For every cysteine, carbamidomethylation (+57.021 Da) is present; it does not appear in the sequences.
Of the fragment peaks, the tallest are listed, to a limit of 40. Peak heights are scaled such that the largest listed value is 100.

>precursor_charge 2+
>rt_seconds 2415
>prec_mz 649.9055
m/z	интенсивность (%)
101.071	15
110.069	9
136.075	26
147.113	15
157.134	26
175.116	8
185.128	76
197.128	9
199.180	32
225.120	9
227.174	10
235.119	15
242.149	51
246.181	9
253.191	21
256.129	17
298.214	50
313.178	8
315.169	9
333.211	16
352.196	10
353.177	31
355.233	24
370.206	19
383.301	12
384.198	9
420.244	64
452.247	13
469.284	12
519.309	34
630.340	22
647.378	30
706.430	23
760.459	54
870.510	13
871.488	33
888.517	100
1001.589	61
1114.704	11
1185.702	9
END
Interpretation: LALIQLQVSSVK (99%)
Molecular formula: C59H107N15O17
Calculated mass: 1297.7969 Da
Precursor error: -0.4 ppm
Intensity explained: 77%
Bonds covered: 11 of 11
Protein match: Omega-amidase NIT2 (NIT2, G1TXN1)
Residues: 6-17
Precursor neutral mass: 1297.796 Da
Order not fixed by the main ion series: none
Marked peaks:
  888.517 y8
  185.128 b2
  420.244 y4
  1001.589 y9
  760.459 y7
  242.149 internal IQ
  298.214 b3
  519.309 y5
  871.488 y8-17
  199.180 internal LI-28
  647.378 y6
  157.134 a2
  355.233 internal LIQ
  630.340 y6-17
  370.206 internal QLQ
  333.211 y3
  101.071 imm. Q
  147.113 y1
  870.510 y8-18
  1114.704 y10
  227.174 internal LI
  1185.702 y11
  246.181 y2
  315.169 internal QVS

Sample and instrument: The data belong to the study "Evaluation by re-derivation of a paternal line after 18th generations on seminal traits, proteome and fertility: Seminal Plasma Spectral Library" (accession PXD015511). Organism: Oryctolagus cuniculus. The sample: strain: paternal line R; material: seminal plasma; extract: 1D SDS-PAGE gel slices, in-gel trypsin digest. The digesting enzyme was trypsin. Data were collected on TripleTOF 5600.